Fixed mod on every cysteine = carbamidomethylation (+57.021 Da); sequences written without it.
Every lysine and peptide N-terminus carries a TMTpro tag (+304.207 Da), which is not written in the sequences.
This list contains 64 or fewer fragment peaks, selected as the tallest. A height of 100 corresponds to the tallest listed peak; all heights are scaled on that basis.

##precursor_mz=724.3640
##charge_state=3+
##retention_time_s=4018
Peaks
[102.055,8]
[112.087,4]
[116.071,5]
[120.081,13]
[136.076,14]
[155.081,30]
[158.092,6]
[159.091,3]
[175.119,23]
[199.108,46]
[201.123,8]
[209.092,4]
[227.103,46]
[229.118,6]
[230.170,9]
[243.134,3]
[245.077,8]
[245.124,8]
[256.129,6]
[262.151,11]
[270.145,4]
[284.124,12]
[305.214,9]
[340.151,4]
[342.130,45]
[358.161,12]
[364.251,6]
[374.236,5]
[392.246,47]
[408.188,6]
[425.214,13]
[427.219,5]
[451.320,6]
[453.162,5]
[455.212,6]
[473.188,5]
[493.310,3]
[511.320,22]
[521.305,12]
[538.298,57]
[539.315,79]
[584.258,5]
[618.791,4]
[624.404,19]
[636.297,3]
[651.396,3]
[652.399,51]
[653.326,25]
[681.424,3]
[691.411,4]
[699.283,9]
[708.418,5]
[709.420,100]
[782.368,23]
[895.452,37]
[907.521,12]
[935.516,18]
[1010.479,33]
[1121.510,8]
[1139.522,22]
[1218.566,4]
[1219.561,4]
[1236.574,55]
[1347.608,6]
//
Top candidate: SFLGPEPEDLEDLYSR
Confidence: very strong, 99%
PTMs: only the fixed ones; Bond coverage: 14 of 15; Measured neutral mass: 2170.070 Da
Annotation:
- 102.055: imm(E)
- 112.087: imm(R-NH3)
- 120.081: imm(F)
- 136.076: imm(Y)
- 155.081: internal GP
- 158.092: y1-NH3
- 175.119: y1
- 199.108: internal PE-CO
- 201.123: internal DL-CO
- 209.092: internal PE-H2O
- 227.103: internal PE
- 229.118: internal DL
- 243.134: internal LE
- 245.077: internal ED
- 245.124: y2-NH3
- 262.151: y2
- 284.124: internal GPE
- 305.214: intact tag
- 340.151: internal EDL-H2O
- 342.130: internal PED
- 358.161: internal EDL
- 364.251: a1
- 392.246: b1
- 408.188: y3-NH3
- 425.214: y3
- 455.212: internal PEDL
- 473.188: internal DLED
- 511.320: a2
- 521.305: b2-H2O
- 538.298: y4
- 539.315: b2
- 584.258: internal PEDLE
- 618.791: y10 2+
- 624.404: a3
- 636.297: y5-NH3
- 652.399: b3
- 653.326: y5
- 681.424: a4
- 691.411: b4-H2O
- 699.283: internal PEDLED
- 709.420: b4
- 782.368: y6
- 895.452: y7
- 907.521: a6
- 935.516: b6
- 1010.479: y8
- 1121.510: y9-H2O
- 1139.522: y9
- 1218.566: y10-H2O
- 1219.561: y10-H2O isotope
- 1236.574: y10
- 1347.608: y11-H2O

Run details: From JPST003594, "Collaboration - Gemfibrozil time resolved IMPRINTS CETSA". Sample source (organism): Homo sapiens. Sample conditions: strain: PC3; fraction: 5. Digestion protease: trypsin. MS/MS on Q Exactive, fragmentation by HCD.